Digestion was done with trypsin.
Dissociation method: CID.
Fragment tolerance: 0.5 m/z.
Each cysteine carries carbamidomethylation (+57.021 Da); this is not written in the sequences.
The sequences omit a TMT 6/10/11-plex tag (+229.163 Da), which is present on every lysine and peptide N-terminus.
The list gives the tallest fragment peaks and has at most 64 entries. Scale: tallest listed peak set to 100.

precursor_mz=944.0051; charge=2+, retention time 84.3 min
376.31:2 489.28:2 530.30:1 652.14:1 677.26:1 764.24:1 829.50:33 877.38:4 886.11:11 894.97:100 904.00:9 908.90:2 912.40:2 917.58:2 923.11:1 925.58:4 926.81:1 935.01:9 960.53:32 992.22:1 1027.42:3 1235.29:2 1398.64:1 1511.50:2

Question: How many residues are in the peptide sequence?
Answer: 12 amino acid residues.

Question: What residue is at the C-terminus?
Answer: K (lysine).

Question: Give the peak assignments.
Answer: 376.31: y1; 489.28: y2; 829.50: y5; 877.38: b6; 1398.64: b10; 912.40: y6-H3PO4; 960.53: b7-H3PO4; 894.97: prec-H3PO4^2; 935.01: prec-H2O^2

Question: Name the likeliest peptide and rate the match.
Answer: SVNFSLT[Phospho]PNEIK, probability 0.99

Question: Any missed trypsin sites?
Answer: None were missed.

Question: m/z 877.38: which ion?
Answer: You are looking at b6 at m/z 877.38, which corresponds to the first 6 residues (SVNFSL), charge 1+.

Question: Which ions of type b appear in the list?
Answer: b6 and b10.

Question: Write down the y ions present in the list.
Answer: y1, y2 and y5.